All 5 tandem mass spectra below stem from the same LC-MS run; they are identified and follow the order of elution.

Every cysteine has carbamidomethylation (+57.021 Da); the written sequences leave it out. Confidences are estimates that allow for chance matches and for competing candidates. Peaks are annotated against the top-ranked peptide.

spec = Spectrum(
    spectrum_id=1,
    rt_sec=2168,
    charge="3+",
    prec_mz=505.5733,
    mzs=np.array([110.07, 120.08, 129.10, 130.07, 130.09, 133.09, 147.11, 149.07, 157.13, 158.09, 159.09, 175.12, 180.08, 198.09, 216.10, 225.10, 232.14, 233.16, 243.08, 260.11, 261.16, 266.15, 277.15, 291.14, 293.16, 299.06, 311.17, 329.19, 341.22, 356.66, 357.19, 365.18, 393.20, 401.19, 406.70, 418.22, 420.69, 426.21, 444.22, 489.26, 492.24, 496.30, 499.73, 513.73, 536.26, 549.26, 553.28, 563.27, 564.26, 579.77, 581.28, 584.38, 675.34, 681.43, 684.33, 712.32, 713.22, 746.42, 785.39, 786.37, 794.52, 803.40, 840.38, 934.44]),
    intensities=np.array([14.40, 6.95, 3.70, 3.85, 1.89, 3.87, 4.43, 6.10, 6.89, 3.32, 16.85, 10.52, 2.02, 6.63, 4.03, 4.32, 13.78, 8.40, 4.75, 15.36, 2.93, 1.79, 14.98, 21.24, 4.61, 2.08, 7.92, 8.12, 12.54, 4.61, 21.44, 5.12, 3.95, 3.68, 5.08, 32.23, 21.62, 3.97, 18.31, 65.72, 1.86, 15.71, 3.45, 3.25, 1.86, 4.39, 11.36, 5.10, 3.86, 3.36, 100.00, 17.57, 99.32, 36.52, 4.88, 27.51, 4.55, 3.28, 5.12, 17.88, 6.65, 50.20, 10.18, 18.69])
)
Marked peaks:
imm H: 110.07
y1-NH3: 158.09
imm W: 159.09
y1: 175.12
SH internal: 225.10
y2: 232.14
MQ internal: 260.11
b5++: 291.14
b6++: 356.66
b3: 357.19
y3-NH3: 401.19
y3: 418.22
b7++: 420.69
b4-H2O: 426.21
b4: 444.22
y4: 489.26
b8++: 513.73
b9++: 549.26
a5: 553.28
b5-H2O: 563.27
y9++: 579.77
b5: 581.28
y5: 675.34
a6: 684.33
b6: 712.32
y6-NH3: 786.37
y6: 803.40
b7: 840.38
y7: 934.44
ID: RAESHMQWAWGR
Confidence in the match: 99%
PTMs: none
Monoisotopic mass: 1513.6997 Da
Error: -1.1 ppm
Matched intensity: 73%
Precursor neutral mass: 1513.698 Da

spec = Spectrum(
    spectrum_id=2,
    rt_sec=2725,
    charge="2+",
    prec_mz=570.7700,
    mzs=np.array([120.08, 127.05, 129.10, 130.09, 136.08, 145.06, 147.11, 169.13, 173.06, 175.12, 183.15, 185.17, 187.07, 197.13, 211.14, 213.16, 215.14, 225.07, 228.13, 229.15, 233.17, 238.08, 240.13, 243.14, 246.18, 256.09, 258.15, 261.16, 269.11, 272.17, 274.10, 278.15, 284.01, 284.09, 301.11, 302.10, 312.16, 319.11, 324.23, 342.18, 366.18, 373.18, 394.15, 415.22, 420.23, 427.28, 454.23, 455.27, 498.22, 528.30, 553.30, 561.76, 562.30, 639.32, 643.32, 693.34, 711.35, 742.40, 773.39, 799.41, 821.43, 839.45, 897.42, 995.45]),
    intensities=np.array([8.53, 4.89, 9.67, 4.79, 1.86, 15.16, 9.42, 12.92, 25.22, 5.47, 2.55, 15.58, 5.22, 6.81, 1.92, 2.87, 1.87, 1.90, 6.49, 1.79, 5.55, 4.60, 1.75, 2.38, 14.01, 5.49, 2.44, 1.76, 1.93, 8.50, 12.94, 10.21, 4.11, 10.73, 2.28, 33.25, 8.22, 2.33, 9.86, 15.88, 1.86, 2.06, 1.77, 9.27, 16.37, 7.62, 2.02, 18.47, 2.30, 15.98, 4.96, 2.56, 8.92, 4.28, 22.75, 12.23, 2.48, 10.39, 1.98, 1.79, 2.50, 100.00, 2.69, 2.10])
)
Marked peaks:
y1-H2O: 129.10
y1-NH3: 130.09
a2: 145.06
y1: 147.11
PV-CO internal: 169.13
b2: 173.06
GE internal: 187.07
PV internal: 197.13
HM internal: 269.11
a3: 274.10
y2: 278.15
b3-H2O: 284.09
b3: 302.10
PVD internal: 312.16
DLH internal: 366.18
y3: 415.22
y7++: 420.23
b5: 498.22
y4: 528.30
prec-H2O++: 561.76
PVDLH internal: 562.30
y5: 643.32
PVDLHM internal: 693.34
y6: 742.40
y7-H2O: 821.43
y7: 839.45
ID: N(+0.98)GEPVDLHMK
Confidence in the match: 99%
PTMs: deamidation on N1
Monoisotopic mass: 1139.5281 Da
Error: -2.3 ppm
Matched intensity: 66%
Precursor neutral mass: 1139.525 Da

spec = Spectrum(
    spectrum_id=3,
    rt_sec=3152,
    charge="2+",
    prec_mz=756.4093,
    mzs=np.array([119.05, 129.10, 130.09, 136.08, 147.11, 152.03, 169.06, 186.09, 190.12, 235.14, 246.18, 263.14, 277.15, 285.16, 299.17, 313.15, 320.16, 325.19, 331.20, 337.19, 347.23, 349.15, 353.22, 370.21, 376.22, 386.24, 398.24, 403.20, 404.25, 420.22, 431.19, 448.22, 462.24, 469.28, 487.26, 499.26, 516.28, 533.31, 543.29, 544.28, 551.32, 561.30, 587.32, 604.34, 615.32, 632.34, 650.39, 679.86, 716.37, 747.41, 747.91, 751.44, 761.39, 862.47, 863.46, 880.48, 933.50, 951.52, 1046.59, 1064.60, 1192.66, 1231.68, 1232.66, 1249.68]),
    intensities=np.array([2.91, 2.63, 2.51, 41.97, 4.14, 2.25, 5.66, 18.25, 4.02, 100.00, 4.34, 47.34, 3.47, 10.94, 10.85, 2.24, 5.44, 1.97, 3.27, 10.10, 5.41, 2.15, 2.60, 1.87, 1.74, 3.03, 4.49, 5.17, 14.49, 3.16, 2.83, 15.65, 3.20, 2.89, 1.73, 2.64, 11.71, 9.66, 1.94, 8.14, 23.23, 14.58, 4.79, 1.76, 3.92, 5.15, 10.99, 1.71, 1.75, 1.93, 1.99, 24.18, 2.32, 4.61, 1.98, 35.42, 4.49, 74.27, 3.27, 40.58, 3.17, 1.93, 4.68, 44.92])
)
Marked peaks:
y1-H2O: 129.10
y1-NH3: 130.09
imm Y: 136.08
y1: 147.11
GQ internal: 186.09
a2: 235.14
y2: 246.18
b2: 263.14
VGQ internal: 285.16
GQL internal: 299.17
b3: 320.16
y3: 347.23
GQLA internal: 370.21
y7++: 376.22
y4-H2O: 386.24
VGQL internal: 398.24
y4: 404.25
a4: 420.22
b4-NH3: 431.19
b4: 448.22
y5-H2O: 533.31
b5-H2O: 543.29
b5-NH3: 544.28
y5: 551.32
b5: 561.30
a6: 604.34
b6-NH3: 615.32
b6: 632.34
y6: 650.39
prec-H2O++: 747.41
prec-H2O++ isotope: 747.91
y7: 751.44
b7: 761.39
y8-H2O: 862.47
y8-NH3: 863.46
y8: 880.48
y9-H2O: 933.50
y9: 951.52
y10-H2O: 1046.59
y10: 1064.60
y11: 1192.66
y12-H2O: 1231.68
y12-NH3: 1232.66
y12: 1249.68
ID: YVGQLAETVFGTVK
Confidence in the match: 99%
PTMs: none
Monoisotopic mass: 1510.8031 Da
Error: +0.6 ppm
Matched intensity: 89%
Precursor neutral mass: 1510.804 Da

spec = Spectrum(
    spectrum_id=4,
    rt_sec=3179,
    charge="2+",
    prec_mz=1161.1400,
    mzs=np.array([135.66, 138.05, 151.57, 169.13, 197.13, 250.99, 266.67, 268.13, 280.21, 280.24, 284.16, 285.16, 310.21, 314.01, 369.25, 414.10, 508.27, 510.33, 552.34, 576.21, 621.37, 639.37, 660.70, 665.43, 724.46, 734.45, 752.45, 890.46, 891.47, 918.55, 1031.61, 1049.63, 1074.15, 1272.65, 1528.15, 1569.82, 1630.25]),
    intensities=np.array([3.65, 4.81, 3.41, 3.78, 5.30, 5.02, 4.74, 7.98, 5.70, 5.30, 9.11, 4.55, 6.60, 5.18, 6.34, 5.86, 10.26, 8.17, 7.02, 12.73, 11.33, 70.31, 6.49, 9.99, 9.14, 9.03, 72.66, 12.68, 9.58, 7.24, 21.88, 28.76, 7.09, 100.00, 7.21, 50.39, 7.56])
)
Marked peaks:
PV-CO internal: 169.13
PV internal: 197.13
b3: 284.16
PVI internal: 310.21
y4: 508.27
b5: 510.33
PVILE internal: 552.34
b6: 639.37
PVILEI internal: 665.43
a7: 724.46
b7-H2O: 734.45
b7: 752.45
y8: 890.46
b10-H2O: 1031.61
b10: 1049.63
y12: 1272.65
y15: 1569.82
ID: SPVILEIPSLPPSTPPSTPTYK
Confidence in the match: 90%
PTMs: none
Monoisotopic mass: 2320.2566 Da
Error: +3.8 ppm
Matched intensity: 77%
Precursor neutral mass: 2320.265 Da

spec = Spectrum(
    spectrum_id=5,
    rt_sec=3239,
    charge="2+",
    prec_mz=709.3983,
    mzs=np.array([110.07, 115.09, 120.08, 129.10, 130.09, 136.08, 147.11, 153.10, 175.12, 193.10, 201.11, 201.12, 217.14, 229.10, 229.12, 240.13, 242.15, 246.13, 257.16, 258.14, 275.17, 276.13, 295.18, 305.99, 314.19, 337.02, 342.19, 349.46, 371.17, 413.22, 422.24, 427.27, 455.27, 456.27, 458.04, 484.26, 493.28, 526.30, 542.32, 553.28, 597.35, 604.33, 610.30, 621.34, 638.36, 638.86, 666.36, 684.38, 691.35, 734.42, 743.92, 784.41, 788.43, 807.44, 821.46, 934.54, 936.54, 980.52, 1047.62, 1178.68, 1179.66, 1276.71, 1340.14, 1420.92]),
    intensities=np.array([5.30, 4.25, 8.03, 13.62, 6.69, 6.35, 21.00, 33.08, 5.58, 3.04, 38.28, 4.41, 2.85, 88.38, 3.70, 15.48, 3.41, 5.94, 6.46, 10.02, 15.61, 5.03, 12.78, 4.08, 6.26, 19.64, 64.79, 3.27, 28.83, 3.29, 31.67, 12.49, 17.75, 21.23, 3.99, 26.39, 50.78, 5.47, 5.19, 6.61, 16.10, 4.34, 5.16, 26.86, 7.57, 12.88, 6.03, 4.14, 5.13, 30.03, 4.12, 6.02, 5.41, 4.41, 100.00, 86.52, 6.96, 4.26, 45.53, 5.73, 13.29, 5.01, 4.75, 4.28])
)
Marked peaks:
a2: 115.09
imm F: 120.08
y1-H2O: 129.10
y1-NH3: 130.09
y1: 147.11
PM-CO internal: 201.11
LS internal: 201.12
PM internal: 229.10
b3: 240.13
LQ internal: 242.15
y2-H2O: 257.16
y2-NH3: 258.14
y2: 275.17
FQ internal: 276.13
PMI internal: 342.19
b4: 371.17
APMI internal: 413.22
y3: 422.24
PMIL internal: 455.27
b5: 484.26
y4: 493.28
b6: 597.35
y5: 621.34
y11++: 638.36
b7-H2O: 666.36
b7: 684.38
y6: 734.42
y7: 821.46
y8: 934.54
y9: 1047.62
ID: AAPMILSLQAFQK
Confidence in the match: 99%
PTMs: none
Monoisotopic mass: 1416.7799 Da
Error: +1.5 ppm
Matched intensity: 75%
Precursor neutral mass: 1416.782 Da

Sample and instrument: This sample is of Homo sapiens origin. Peptides were fragmented with HCD.